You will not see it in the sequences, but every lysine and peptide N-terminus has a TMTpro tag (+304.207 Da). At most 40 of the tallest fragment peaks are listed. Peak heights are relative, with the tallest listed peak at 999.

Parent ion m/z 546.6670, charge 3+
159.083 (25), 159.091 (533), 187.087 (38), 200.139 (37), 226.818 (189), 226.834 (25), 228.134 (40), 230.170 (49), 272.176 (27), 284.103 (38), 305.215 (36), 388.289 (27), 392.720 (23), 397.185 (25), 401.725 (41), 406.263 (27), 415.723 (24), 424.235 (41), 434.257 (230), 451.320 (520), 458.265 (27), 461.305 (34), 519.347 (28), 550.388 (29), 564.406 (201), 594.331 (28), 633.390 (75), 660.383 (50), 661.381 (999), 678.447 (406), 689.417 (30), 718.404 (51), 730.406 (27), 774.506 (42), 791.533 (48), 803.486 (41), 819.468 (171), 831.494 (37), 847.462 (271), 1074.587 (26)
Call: EINWLNLK, 99%
Modified residues: only the fixed ones | Formula: C64[13C]14H126N14[15N]4O19 | Theoretical neutral mass: 1636.9798 Da | Precursor error: -0.4 ppm | Explained intensity: 80% | Cleavages seen: 6 of 7 | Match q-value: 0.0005 | Order taken from the database: I2-N3
Peaks accounted for: 159.091 imm(W), 200.139 internal IN-CO, 228.134 internal IN, 305.215 tag ion, 406.263 a(1)+, 434.257 b(1)+, 451.320 y(1)+, 519.347 a(2)+, 564.406 y(2)+, 633.390 a(3)+, 661.381 b(3)+, 678.447 y(3)+, 774.506 y(4)-NH3+, 791.533 y(4)+, 819.468 a(4)+, 847.462 b(4)+, 1074.587 b(6)+

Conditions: Digestion enzyme: trypsin. Note that the instrument was Orbitrap Fusion Lumos.